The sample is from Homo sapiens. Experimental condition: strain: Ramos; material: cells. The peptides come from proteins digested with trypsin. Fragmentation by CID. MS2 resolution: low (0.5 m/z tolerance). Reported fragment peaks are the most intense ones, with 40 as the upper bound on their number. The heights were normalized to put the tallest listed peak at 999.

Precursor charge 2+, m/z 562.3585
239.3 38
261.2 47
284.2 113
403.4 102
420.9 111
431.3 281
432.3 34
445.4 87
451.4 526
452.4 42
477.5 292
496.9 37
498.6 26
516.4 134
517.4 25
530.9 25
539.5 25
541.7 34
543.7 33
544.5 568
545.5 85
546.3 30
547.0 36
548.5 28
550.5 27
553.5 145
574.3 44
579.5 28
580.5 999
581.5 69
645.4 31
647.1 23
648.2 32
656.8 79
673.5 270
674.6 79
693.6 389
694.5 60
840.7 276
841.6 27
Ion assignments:
  451.4 y1
  580.5 y2
  693.6 y3
  840.7 y4
  420.9 y4²⁺
  477.5 y5²⁺
  284.2 b3
  431.3 b4
  544.5 b5
  673.5 b6
  403.4 a4
  516.4 a5
  645.4 a6
  553.5 precursor-H2O²⁺
  432.3 b4 M+1
  452.4 y1 M+1
  545.5 b5 M+1
  581.5 y2 M+1
  674.6 b6 M+1
  694.5 y3 M+1
  841.6 y4 M+1
Sequence: VAIFIEK(tmtpro) - 98%
Modified residues: a TMTpro tag on K7
Theoretical neutral mass: 1122.6973 Da
Precursor mass error: +4.5 ppm
Share of listed intensity explained: 87%
Bonds covered: 5 of 6
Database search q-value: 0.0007
From protein: Protein RCC2 (RCC2, Q9P258)
Location: 312-318
Precursor neutral mass: 1122.702 Da